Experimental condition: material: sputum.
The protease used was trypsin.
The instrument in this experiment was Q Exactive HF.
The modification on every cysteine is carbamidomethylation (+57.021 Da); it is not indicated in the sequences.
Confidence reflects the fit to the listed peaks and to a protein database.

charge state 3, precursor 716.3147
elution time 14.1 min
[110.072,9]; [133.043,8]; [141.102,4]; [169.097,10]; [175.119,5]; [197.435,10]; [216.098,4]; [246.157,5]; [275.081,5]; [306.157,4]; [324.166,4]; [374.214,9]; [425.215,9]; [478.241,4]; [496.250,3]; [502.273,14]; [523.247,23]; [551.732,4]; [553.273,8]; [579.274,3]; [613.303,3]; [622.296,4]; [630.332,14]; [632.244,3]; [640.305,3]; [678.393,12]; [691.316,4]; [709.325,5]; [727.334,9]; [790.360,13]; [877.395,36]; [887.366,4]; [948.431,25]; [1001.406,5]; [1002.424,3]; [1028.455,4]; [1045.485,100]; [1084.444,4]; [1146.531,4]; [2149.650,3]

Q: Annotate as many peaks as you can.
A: y1 = 175.119 | y2 = 246.157 | y3 = 374.214 | y4 = 502.273 | y5 = 630.332 | y6 = 790.360 | y7 = 877.395 | y8 = 948.431 | y9 = 1045.485 | y9++ = 523.247 | y10 = 1146.531 | b3 = 324.166 | b4 = 425.215 | b5 = 496.250 | b6 = 553.273 | b7 = 640.305 | b8 = 727.334 | b9 = 887.366 | b10 = 1001.406 | b11++ = 551.732 | y5-NH3 = 613.303 | y9-NH3 = 1028.455 | b2-H2O = 169.097 | b3-H2O = 306.157 | b5-H2O = 478.241 | b7-H2O = 622.296 | b8-H2O = 709.325 | b11-H2O = 1084.444 | internal-NT = 216.098 | internal-CN = 275.081 | H immonium = 110.072 | C(cam) immonium = 133.043

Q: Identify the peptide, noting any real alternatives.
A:
- VSHTAGSSCNTPASCQQQAR (0.99)

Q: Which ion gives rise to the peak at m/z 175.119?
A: The annotation at m/z 175.119 is y1, which stands for the last residue (R), charge 1+.

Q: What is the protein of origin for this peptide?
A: Peptidoglycan recognition protein 1 (PGLYRP1, O75594), residues 59 to 78.